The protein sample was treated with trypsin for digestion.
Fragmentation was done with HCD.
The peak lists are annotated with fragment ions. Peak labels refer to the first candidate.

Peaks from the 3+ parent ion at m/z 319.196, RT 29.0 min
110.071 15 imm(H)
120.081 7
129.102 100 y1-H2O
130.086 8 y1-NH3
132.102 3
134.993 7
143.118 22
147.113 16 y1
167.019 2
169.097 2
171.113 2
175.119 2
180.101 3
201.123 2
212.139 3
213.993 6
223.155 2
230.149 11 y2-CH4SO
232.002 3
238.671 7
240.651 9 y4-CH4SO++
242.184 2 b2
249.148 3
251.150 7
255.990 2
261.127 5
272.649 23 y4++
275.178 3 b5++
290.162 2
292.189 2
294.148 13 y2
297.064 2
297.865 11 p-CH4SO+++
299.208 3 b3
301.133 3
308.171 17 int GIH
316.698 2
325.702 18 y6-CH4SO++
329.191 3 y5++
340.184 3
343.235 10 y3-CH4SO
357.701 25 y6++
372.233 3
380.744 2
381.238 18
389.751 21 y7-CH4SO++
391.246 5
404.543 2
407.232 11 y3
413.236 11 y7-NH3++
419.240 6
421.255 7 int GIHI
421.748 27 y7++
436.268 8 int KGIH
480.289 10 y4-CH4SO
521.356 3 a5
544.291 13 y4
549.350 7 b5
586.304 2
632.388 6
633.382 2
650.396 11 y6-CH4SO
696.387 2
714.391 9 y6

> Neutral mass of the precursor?
Neutral mass = 3 × (m/z − 1.00728) = 954.566 Da.

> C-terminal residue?
Residue: lysine (K).

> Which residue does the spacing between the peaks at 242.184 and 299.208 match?
That is a gap of 57.024, so it matches glycine (G) (residue mass 57.021).

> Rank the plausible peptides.
LKGIHIM[Oxidation]K (prob. 0.99)

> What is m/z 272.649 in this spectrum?
The peak at m/z 272.649 comes from y4++, that is, the last 4 residues (HIMK), charge 2+.

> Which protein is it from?
Dynein axonemal light chain 1 (DNAL1, Q4LDG9), residues 108 to 115.

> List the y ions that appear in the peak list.
y1, y2, y3, y4, y5, y6 and y7.